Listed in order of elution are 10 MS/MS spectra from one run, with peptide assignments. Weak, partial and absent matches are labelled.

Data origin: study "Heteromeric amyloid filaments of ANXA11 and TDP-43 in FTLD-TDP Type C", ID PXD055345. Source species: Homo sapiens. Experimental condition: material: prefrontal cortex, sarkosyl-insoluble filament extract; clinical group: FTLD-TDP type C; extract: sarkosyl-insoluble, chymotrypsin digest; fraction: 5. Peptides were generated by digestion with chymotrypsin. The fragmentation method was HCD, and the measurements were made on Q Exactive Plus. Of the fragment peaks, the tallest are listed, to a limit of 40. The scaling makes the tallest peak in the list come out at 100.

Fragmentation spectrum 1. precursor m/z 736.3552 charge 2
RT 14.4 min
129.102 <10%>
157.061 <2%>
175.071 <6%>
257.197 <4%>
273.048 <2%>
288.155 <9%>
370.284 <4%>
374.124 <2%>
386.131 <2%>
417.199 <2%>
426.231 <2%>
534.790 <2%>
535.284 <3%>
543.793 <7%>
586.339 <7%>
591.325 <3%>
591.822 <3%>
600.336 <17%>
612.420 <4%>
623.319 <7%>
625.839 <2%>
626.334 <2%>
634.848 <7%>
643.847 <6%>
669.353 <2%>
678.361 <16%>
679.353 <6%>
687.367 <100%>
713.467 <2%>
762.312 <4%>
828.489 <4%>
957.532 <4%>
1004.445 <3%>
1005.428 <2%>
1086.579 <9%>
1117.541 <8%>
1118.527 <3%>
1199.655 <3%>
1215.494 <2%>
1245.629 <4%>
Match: KKLNKTDEEIS[Phospho]S
Reliability: fairly high
Other possibilities: KKLNKTDEEISS[Phospho] - very low
The doubt is over which residue is modified.
Fragment assignments under the best match:
175.071	y2-H3PO4
257.197	b2
273.048	y2
288.155	y3-H3PO4
370.284	b3
386.131	y3
417.199	y4-H3PO4
534.790	b9-H2O^2
535.284	b9-NH3^2
543.793	b9^2
591.325	b10-H2O^2
591.822	b10-NH3^2
600.336	b10^2
612.420	b5
623.319	y11-H3PO4^2
634.848	b11-H3PO4^2
687.367	precursor-H3PO4^2
713.467	b6
762.312	y7-H3PO4
828.489	b7
957.532	b8
1004.445	y9-H3PO4
1086.579	b9
1117.541	y10-H3PO4
1199.655	b10
1245.629	y11-H3PO4

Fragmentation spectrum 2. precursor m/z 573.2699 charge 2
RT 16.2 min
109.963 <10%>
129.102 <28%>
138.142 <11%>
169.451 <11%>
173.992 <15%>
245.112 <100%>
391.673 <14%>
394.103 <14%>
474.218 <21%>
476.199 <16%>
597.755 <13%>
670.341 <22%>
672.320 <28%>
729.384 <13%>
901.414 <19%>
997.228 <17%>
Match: SKEEPVSSGPE
Reliability: medium
Other possibilities: n/a
Fragment assignments:
245.112	y2
474.218	b4
476.199	y5
670.341	b6
672.320	y7
901.414	b9

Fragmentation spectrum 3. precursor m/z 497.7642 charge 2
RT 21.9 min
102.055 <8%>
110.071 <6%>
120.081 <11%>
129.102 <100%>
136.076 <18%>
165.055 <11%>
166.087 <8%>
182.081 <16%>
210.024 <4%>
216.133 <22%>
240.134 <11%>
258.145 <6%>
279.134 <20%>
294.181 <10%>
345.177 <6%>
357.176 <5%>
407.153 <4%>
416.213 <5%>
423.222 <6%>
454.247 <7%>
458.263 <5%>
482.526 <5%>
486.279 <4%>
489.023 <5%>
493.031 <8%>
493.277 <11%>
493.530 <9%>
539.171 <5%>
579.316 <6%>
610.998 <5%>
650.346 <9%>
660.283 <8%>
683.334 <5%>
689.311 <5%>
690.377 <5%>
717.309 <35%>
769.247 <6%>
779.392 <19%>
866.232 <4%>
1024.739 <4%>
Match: SKEAGVEKF
Reliability: high
Other possibilities: n/a
Fragment assignments:
102.055	E immonium
120.081	F immonium
166.087	y1
216.133	b2
294.181	y2
345.177	b3
357.176	EAGV internal
416.213	b4
423.222	y3
454.247	y8^2
579.316	y5
650.346	y6
683.334	b7-H2O
779.392	y7

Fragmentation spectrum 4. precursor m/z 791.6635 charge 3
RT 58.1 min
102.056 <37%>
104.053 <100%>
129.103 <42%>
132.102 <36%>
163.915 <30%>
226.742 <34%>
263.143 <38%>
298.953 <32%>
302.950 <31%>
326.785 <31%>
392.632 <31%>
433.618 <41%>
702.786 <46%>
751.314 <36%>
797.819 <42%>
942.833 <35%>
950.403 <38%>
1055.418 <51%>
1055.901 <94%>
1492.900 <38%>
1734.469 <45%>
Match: KDGDEKTDEEAEGPYSDNEML with an M+1 precursor
Reliability: low
Other possibilities: n/a
Fragment assignments:
102.056	E immonium
104.053	M immonium
132.102	y1
263.143	y2
702.786	b13^2
751.314	b14^2
950.403	y8-H2O
1055.418	b19^2

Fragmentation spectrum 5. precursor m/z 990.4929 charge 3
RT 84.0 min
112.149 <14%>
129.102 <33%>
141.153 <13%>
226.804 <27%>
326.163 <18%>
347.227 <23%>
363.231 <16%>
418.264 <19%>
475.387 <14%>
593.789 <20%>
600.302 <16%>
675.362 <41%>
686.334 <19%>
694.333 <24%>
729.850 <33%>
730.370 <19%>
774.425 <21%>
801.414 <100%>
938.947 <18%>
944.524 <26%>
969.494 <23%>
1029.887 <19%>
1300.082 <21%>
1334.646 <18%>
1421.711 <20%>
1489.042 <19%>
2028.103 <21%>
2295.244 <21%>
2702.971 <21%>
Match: SVGRQTTAPATM[Oxidation]STAASGTTMGLVEQAKSL with an M+1 precursor
Reliability: medium
Other possibilities: SVGRQTTAPATMSTAASGTTM[Oxidation]GLVEQAKSL with an M+1 precursor - very low
The doubt is over which residue is modified.
Fragment assignments under the best match:
347.227	y3
418.264	y4
600.302	b12-H2O^2
675.362	y6
694.333	b14-H2O^2
729.850	b15-H2O^2
730.370	b7
774.425	y7
801.414	b8
938.947	b20-NH3^2
944.524	y9
969.494	b10
1421.711	y14

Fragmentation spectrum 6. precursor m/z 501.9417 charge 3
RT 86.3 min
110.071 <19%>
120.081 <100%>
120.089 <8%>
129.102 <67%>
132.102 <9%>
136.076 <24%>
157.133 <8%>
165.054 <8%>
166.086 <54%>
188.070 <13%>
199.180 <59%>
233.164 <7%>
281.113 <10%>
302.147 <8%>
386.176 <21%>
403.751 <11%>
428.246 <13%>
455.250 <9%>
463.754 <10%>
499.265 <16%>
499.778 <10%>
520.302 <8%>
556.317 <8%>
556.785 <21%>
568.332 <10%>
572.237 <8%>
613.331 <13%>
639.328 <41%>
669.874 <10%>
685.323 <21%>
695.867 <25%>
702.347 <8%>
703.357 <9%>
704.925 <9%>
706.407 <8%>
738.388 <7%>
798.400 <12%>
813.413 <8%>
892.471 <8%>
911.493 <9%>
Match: LINRN[Deamidated]GELKLADF
Reliability: fairly high
Other possibilities: LIN[Deamidated]RNGELKLADF - very low
The doubt is over which residue is modified.
Fragment assignments under the best match:
120.081	F immonium
166.086	y1
199.180	a2
281.113	y2
386.176	NRN[Deamidated] internal
499.265	INRN[Deamidated] internal
520.302	b9^2
568.332	b10-NH3^2
639.328	y11^2
669.874	b12^2
695.867	y12^2
706.407	y6
798.400	b7
892.471	y8
911.493	b8

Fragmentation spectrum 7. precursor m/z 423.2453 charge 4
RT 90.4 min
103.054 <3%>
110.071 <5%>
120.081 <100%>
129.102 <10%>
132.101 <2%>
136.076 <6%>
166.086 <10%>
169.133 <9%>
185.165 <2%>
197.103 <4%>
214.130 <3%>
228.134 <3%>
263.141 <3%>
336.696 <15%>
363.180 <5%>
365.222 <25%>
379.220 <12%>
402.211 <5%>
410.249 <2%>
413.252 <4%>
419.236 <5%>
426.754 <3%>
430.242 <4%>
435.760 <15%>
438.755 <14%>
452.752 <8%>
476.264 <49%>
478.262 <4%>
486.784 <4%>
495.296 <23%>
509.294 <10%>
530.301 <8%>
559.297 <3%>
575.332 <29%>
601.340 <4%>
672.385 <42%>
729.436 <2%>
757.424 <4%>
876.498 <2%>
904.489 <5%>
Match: SRSAKAGVIFPVGRML with an M+1 precursor
Reliability: fairly high
Other possibilities: n/a
Fragment assignments:
120.081	F immonium
132.101	y1
214.130	GR internal
228.134	AGV internal
263.141	y2
336.696	y6^2
379.220	b8^2
402.211	b4
410.249	PVGR internal
426.754	b9-H2O^2
435.760	b9^2
476.264	y4
509.294	b10^2
530.301	b5
575.332	y5
601.340	b6
672.385	y6
729.436	a8
757.424	b8

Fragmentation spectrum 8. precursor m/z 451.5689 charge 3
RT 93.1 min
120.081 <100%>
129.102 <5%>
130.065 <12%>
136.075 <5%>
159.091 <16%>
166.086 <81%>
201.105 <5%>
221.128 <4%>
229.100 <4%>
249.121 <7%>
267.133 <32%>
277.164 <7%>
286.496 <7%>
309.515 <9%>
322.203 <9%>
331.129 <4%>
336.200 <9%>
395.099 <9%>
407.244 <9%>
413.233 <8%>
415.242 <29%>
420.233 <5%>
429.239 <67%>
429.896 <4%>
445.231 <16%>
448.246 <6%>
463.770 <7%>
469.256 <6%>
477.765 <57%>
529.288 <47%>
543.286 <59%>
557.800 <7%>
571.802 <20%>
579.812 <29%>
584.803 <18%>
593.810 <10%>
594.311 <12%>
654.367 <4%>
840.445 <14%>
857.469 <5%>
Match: ARRSSLWPMTF with an M+1 precursor
Reliability: high
Other possibilities: n/a
Fragment assignments:
120.081	F immonium
159.091	W immonium
166.086	y1
201.105	PM-CO internal
229.100	PM internal
249.121	y2-H2O
267.133	y2
336.200	b6^2
420.233	b7-H2O^2
429.239	b7^2
445.231	precursor-H2O^3
469.256	b8-NH3^2
477.765	b8^2
543.286	b9^2
584.803	b10-H2O^2
593.810	b10^2
594.311	b10^2 M+1
654.367	b6-NH3
840.445	b7-NH3
857.469	b7

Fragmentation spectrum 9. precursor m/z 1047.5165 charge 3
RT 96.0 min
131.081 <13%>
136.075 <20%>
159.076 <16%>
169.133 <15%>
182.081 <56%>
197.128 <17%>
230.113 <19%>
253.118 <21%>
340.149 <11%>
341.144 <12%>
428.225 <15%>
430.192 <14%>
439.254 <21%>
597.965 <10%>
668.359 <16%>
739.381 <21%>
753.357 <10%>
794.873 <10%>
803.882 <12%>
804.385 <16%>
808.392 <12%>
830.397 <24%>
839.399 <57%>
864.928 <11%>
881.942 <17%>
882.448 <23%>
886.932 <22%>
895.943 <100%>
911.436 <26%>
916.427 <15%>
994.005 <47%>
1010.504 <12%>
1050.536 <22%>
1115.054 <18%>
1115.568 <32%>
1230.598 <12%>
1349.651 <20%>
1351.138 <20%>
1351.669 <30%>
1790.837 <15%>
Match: ERAAKMNDAFGGGSLTALPVIETQAGDVSAY with an M+1 precursor
Reliability: fairly high
Other possibilities: n/a
Fragment assignments:
131.081	SA-CO internal
136.075	Y immonium
159.076	SA internal
169.133	PV-CO internal
182.081	y1
197.128	PV internal
230.113	TQ internal
253.118	y2
340.149	y3
428.225	b4
430.192	ETQA internal
439.254	PVIE internal
668.359	PVIETQ internal
753.357	b15^2
794.873	b16-H2O^2
803.882	b16^2
804.385	b16^2 M+1
830.397	b17-H2O^2
839.399	b17^2
886.932	b18-H2O^2
895.943	b18^2
916.427	b8
994.005	b20^2
1050.536	b21^2
1115.054	b22^2
1349.651	y13

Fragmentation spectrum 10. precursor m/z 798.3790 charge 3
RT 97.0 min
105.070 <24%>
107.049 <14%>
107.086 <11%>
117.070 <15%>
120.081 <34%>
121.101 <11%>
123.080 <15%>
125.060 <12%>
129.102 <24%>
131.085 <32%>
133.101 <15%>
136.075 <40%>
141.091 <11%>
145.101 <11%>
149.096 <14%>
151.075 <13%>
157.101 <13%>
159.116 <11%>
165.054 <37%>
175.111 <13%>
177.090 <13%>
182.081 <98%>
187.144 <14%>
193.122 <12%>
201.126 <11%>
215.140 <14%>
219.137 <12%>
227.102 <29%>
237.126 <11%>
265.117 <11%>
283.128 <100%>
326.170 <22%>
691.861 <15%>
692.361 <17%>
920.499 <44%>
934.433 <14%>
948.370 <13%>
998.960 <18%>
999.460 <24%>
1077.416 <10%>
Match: KMKGNFTLPEVAEC[Carbamidomethyl]FDEITY with an M+1 precursor
Reliability: fairly high
Other possibilities: n/a
Fragment assignments:
120.081	F immonium
136.075	Y immonium
182.081	y1
187.144	TL-CO internal
215.140	TL internal
227.102	PE internal
265.117	y2-H2O
283.128	y2
326.170	PEV internal
920.499	b8
934.433	b16^2
998.960	b17^2
999.460	b17^2 M+1